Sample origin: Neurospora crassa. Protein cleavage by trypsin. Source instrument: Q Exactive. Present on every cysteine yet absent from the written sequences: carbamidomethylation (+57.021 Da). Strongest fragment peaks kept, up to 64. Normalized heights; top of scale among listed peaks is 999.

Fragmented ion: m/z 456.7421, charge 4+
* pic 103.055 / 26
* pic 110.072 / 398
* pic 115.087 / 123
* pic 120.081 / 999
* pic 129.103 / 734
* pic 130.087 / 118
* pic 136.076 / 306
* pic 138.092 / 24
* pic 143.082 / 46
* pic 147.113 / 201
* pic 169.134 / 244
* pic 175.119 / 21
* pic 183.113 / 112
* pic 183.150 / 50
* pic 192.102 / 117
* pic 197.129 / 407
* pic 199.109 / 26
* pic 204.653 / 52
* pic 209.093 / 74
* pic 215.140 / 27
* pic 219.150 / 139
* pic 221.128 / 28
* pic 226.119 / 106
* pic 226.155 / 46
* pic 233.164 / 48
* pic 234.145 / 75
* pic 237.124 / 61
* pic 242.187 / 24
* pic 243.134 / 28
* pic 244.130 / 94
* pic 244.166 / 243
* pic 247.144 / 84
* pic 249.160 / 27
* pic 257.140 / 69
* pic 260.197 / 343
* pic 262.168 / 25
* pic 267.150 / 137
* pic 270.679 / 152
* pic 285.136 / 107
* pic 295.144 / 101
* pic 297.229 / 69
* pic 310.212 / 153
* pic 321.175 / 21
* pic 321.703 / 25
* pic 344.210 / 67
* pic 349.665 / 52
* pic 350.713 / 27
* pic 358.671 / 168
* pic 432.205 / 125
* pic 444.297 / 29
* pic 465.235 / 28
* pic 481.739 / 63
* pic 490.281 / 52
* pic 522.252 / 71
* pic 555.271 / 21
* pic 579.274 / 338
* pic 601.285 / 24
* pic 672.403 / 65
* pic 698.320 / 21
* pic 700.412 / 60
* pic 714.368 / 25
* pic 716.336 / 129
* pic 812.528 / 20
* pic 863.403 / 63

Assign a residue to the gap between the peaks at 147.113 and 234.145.
Spacing 87.032 -> serine (S), residue mass 87.032.

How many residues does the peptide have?
The peptide is 17 residues long.

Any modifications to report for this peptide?
Negative.

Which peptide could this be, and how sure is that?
{"DKKPVFFVFHGGSGSSK": 0.99}

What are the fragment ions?
immonium H (110.072); immonium F (120.081); y1-H2O (129.103); y1-NH3 (130.087); y1 (147.113); b2-H2O (226.119); y2 (234.145); b2 (244.130); y3 (321.175); y8-H2O++ (349.665); y8++ (358.671); y9++ (432.205); y5 (465.235); y10++ (481.739); y6 (522.252); y11++ (555.271); y7 (579.274); y8-H2O (698.320); y8 (716.336); y9 (863.403)

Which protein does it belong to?
Fructose-bisphosphate aldolase (fba, P53444), residues 259 to 275.

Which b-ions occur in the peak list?
b2.

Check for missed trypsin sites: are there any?
1, after K2.

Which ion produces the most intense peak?
m/z 120.081 is immonium F: the immonium ion of phenylalanine.